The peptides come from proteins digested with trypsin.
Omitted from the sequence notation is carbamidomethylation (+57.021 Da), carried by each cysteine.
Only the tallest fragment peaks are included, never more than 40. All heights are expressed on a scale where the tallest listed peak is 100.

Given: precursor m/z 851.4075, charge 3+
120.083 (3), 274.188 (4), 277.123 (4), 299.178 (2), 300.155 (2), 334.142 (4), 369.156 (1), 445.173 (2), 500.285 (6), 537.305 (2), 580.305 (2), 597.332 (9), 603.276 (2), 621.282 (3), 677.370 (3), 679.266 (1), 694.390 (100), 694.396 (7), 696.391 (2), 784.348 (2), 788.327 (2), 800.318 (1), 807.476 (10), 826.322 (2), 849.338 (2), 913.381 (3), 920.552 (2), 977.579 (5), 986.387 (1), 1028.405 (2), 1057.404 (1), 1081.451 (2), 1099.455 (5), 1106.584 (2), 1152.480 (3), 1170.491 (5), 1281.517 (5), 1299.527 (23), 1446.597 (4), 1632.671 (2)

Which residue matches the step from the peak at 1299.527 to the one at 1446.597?
The residue matching the gap of 147.070 is phenylalanine (F), residue mass 147.068.

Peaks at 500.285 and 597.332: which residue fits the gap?
With a residue mass of 97.053, proline (P) matches the gap of 97.047.

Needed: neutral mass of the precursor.
2551.201 Da, which is the difference m/z − 1.00728 multiplied by 3.

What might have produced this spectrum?
IGDSTFYEDAAEFEGLLPPPEVR [99%]

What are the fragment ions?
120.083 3 Imm-F
274.188 4 y2
277.123 4 none
299.178 2 y5++
300.155 2 internal EGL
334.142 4 internal FEG
369.156 1 none
445.173 2 none
500.285 6 y4
537.305 2 none
580.305 2 y5-NH3
597.332 9 y5
603.276 2 b6-H2O
621.282 3 b6
677.370 3 y6-NH3
679.266 1 none
694.390 100 y6
694.396 7 none
696.391 2 none
784.348 2 b7
788.327 2 none
800.318 1 none
807.476 10 y7
826.322 2 none
849.338 2 none
913.381 3 b8
920.552 2 y8
977.579 5 y9
986.387 1 none
1028.405 2 b9
1057.404 1 none
1081.451 2 b10-H2O
1099.455 5 b10
1106.584 2 y10
1152.480 3 b11-H2O
1170.491 5 b11
1281.517 5 b12-H2O
1299.527 23 b12
1446.597 4 b13
1632.671 2 b15

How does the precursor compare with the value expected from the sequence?
Calc. m/z 851.4112, error -4.4 ppm.

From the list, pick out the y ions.
y2, y4, y5, y6, y7, y8, y9 and y10.